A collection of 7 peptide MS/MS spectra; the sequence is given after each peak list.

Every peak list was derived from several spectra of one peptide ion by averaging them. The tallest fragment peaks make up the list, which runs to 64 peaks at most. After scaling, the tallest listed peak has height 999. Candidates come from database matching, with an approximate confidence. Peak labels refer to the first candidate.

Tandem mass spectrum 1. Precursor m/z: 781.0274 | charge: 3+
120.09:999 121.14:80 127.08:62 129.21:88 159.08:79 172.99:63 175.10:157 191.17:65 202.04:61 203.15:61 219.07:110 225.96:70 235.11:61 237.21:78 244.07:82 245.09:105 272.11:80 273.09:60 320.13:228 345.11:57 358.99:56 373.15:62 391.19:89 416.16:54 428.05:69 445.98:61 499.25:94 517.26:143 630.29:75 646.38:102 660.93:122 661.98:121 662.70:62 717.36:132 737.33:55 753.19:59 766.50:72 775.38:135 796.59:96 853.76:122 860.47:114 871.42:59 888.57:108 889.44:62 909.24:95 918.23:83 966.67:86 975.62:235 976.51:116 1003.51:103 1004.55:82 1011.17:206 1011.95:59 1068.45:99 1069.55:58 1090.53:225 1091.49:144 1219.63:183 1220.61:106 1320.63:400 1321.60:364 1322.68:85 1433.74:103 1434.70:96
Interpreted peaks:
175.10: y1 +R
416.16: y3 +LK
517.26: y4 +T
646.38: y5 +E
775.38: y6 +E
888.57: y7 +I
1003.51: y8 +D
1090.53: y9 +S
1219.63: y10 +E
1320.63: y11 +T
1433.74: y12 +I
717.36: y12++
753.19: y13++ +A
796.59: y14++ +S
853.76: y15++ +N(deam)
918.23: y16++ +E
172.99: b2 +GD
320.13: b3 +F
391.19: b4 +A
499.25: y4-H2O
871.42: y7-NH3
373.15: b4-H2O
660.93: y11++ or b13-H2O++
1011.17: b19-H2O++ or y18++
120.09: Imm-F
889.44: y7 isotope
1004.55: y8 isotope
1091.49: y9 isotope
1220.61: y10 isotope
1321.60: y11 isotope
1434.70: y12 isotope
Top candidate: GDFADEN(deam)SAITESDIEETLKR (prob. 99%)
Source protein: Phosphoenolpyruvate carboxylase 2 (PEP4, P51059)

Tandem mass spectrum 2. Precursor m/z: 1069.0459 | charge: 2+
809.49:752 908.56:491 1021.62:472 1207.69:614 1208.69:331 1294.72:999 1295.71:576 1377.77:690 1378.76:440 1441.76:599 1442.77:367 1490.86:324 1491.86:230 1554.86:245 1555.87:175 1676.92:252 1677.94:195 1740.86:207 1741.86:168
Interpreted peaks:
809.49: y7
908.56: y8 +V
1021.62: y9 +L
1207.69: y11 +GE
1294.72: y12 +S
1441.76: y13 +M(ox)
1554.86: y14 +I
1740.86: y16 +GE
1208.69: y11 isotope
1295.71: y12 isotope
1442.77: y13 isotope
1555.87: y14 isotope
1741.86: y16 isotope
Top candidate: IIGLGEIM(ox)SGELVEFAEGTR (prob. 90%)
Source protein: ATP synthase subunit alpha, chloroplastic (atpA, P05022)

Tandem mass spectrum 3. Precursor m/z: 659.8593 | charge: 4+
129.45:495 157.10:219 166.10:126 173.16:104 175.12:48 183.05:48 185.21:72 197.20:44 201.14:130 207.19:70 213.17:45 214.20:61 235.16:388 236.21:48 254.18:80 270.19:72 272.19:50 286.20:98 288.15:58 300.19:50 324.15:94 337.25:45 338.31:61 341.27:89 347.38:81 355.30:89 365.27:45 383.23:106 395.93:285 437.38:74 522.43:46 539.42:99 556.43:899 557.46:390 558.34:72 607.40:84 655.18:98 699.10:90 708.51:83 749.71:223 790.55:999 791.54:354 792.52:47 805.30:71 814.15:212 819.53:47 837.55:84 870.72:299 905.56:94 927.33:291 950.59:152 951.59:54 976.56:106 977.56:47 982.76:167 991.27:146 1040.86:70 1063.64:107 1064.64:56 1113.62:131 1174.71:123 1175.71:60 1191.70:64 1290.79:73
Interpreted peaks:
175.12: y1 +R
288.15: y2 +L
556.43: y5 +PGN
347.38: y6++ +H
790.55: y7 +P
395.93: y7++
905.56: y8 +D
976.56: y9 +A
1113.62: y10 +H
699.10: y13++ +GLL
749.71: y14++ +T
814.15: y15++ +E
870.72: y16++ +L
927.33: y17++ +L
991.27: y18++ +Q
1040.86: y19++ +V
157.10: b2 +GV
286.20: b3 +E
539.42: b6-H2O or y5-NH3
791.54: y7 isotope
977.56: y9 isotope
Top candidate: GVEASLVQLLETGLLHADPHPGNLR (prob. 99%)

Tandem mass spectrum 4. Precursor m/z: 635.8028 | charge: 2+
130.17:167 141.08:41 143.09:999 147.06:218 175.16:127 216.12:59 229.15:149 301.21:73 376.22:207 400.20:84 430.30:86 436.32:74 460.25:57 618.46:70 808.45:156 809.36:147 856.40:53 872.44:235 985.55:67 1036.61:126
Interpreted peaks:
147.06: y1 +K
872.44: y7
985.55: y8 +L
130.17: y1-NH3
143.09: a2
Top candidate: GIDLNTYEAM(ox)K (prob. 90%)

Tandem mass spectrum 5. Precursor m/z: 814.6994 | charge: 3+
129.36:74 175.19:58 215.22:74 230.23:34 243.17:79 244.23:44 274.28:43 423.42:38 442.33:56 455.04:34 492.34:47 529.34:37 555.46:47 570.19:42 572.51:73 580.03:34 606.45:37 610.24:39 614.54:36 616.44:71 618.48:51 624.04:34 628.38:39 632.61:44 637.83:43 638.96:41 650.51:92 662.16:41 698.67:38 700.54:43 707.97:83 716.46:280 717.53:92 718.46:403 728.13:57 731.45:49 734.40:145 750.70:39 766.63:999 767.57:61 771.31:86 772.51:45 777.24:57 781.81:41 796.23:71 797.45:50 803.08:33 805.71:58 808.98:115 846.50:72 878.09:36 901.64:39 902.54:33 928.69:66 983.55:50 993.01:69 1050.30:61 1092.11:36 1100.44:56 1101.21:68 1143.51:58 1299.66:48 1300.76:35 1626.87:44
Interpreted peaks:
175.19: y1 +R
274.28: y2 +V
442.33: y4 +AP
529.34: y5 +S
616.44: y6 +S
731.45: y7 +D
846.50: y8 +D
983.55: y9 +H
492.34: y9++
707.97: y13++
1626.87: y15 +PD
878.09: y16++ +K
928.69: y17++ +T
1100.44: y21++
734.40: y21+++
243.17: b2 +IE
771.31: y22-H2O+++
570.19: b6-NH3
215.22: a2
650.51: y12++ or b13++
808.98: precursor-H2O+++
Top candidate: IETN(deam)GATKPDN(deam)GVC(cam)HDDSSAPVR (prob. 99%)

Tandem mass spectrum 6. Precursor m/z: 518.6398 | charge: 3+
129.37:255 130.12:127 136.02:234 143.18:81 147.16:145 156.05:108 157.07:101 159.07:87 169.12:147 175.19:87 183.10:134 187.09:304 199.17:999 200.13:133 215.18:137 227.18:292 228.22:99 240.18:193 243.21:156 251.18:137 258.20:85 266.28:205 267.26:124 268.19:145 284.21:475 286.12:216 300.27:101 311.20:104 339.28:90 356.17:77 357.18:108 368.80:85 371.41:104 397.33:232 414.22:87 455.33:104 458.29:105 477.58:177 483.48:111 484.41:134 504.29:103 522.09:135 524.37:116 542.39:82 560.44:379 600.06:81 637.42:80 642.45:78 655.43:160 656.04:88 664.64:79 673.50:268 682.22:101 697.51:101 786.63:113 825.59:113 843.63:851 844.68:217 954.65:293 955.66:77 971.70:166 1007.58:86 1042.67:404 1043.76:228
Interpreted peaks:
147.16: y1 +K
284.21: y2 +H
397.33: y3 +L
560.44: y4 +Y
673.50: y5 +L
786.63: y6 +L
843.63: y7 +G
971.70: y8 +Q
1042.67: y9 +A
522.09: y9++
600.06: y11++ +GV
664.64: y12++ +E
227.18: b2 +II
542.39: y4-H2O
954.65: y8-NH3
484.41: a5
199.17: a2 or y3++
655.43: y5-H2O or y12-H2O++
136.02: Imm-Y
844.68: y7 isotope
955.66: y8-NH3 isotope
1043.76: y9 isotope
Top candidate: IIEGVAQGLLYLHK (prob. 99%)

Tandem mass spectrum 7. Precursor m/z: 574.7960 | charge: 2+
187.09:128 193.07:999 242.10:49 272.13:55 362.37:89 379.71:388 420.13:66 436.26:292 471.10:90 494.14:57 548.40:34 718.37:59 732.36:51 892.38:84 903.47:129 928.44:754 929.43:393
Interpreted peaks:
379.71: y6++
436.26: y7++ +L
928.44: y8 +G
193.07: a2
420.13: a5
929.43: y8 isotope
Top candidate: GYGLGHEFLR (prob. 90%)

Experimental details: Organism: Zea mays. These are HCD spectra. Fragment m/z values are accurate only to about 0.5.